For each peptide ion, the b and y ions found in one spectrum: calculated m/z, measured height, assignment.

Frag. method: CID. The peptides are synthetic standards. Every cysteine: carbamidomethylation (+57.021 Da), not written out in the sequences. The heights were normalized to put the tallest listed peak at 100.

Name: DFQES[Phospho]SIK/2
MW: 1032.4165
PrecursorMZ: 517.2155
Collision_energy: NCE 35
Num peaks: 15
147.113 2 y1
257.617 8 y4 2+
260.197 12 y2
263.103 39 b2
322.139 7 y5 2+
347.229 20 y3
386.168 40 y6 2+
391.161 16 b3
459.702 100 y7 2+
520.204 1 b4
643.270 48 y5
687.202 9 b5
771.328 23 y6
774.234 6 b6
887.318 14 b7

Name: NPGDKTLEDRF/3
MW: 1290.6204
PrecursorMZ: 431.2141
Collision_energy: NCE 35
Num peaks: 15
212.103 7 b2
269.124 5 b3
283.632 7 y4 2+
322.187 5 y2
340.174 12 y5 2+
363.693 5 b7 2+
390.698 10 y6 2+
437.214 27 y3
454.745 2 y7 2+
512.246 12 b5
540.770 100 y9 2+
563.778 2 b10 2+
566.257 61 y4
589.296 27 y10 2+
679.341 5 y5

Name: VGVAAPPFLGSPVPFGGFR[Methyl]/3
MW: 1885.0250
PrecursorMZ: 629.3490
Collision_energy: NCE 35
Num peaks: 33
189.135 1 y1
197.116 3 y3 2+
256.166 3 b3
299.161 9 y5 2+
327.203 7 b4
347.687 100 y6 2+
393.224 2 y3
398.240 39 b5
445.748 32 y8 2+
450.246 12 y4
489.264 8 y9 2+
495.293 3 b6
517.775 18 y10 2+
574.317 17 y11 2+
592.345 9 b7
597.314 79 y5
647.851 2 y12 2+
694.367 81 y6
696.377 6 y13 2+
739.414 16 b8
744.904 38 y14 2+
780.422 15 y15 2+
793.436 5 y7
815.941 9 y16 2+
852.498 11 b9
865.475 4 y17 2+
890.488 19 y8
893.986 4 y18 2+
909.519 5 b10
977.520 3 y9
996.551 15 b11
1034.542 3 y10
1192.672 22 b13

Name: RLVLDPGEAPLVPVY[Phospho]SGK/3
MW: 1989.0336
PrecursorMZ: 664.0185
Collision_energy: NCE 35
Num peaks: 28
365.662 9 y6 2+
415.196 5 y7 2+
440.748 5 b8 2+
476.267 17 b9 2+
482.345 1 b4
520.265 74 y9 2+
524.793 9 b10 2+
534.196 2 y4
555.783 15 y10 2+
581.335 24 b11 2+
597.372 7 b5
620.305 2 y11 2+
630.869 100 b12 2+
633.264 3 y5
648.815 3 y12 2+
697.342 3 y13 2+
728.930 2 b14 2+
730.317 57 y6
751.446 1 b7
829.386 13 y7
850.445 3 b15 2+
880.489 11 b8
922.471 1 b17 2+
942.470 2 y8
951.526 34 b9
1039.522 14 y9
1161.663 3 b11
1260.731 3 b12